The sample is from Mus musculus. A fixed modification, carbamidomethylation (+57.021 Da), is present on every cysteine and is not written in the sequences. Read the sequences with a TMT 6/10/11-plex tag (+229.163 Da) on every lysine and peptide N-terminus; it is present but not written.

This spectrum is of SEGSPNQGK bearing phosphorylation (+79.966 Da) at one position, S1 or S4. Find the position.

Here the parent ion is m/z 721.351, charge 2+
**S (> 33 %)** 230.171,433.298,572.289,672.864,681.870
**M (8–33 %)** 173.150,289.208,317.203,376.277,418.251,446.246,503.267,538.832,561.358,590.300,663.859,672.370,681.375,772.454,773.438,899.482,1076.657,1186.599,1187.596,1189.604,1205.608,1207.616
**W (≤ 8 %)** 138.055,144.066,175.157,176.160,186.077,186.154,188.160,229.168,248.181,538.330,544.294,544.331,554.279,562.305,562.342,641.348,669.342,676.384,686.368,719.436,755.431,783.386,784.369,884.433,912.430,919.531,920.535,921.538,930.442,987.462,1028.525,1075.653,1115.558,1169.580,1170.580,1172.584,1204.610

Agreement with b1 at 317.203, b2 at 446.246 and b3 at 503.267 is found for S4 but not for S1. Site = S4; peptide = SEGS[+79.9663]PNQGK.

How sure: 0.90
Peak identities:
230.171,cleaved tag
289.208,a1
317.203,b1
376.277,y1
418.251,a2
433.298,y2
446.246,b2
503.267,b3
544.331,y3-NH3
561.358,y3
572.289,b4-H3PO4
669.342,b5-H3PO4
672.370,precursor-H3PO4 2+
755.431,y5-NH3
772.454,y5
783.386,b6-H3PO4